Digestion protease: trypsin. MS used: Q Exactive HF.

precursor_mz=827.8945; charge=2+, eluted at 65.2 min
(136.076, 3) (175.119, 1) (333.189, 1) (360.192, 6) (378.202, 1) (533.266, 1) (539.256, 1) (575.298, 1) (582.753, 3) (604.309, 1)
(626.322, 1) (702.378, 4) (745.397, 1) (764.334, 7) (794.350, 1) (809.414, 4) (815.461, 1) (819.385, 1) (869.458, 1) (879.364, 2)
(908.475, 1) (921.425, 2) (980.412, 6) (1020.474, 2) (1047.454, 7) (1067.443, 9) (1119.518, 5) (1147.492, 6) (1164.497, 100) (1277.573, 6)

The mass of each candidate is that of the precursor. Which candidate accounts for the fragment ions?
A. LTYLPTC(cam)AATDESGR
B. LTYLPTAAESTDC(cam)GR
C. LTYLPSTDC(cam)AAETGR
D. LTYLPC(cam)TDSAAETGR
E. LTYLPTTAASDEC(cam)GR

Best fit: C
b and y ions matched in the spectrum: 6 for A, 6 for B, 12 for C, 9 for D and 6 for E.

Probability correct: 99%
Assigned peaks: y1 175.119, y3 333.189, y5 533.266, y6 604.309, y7 764.334, y8 879.364, y9 980.412, y10 1067.443, y11 1164.497, y11^2+ 582.753, y12 1277.573, b3 378.202, b3-H2O 360.192, precursor-NH3^2+ 819.385, imm(Y) 136.076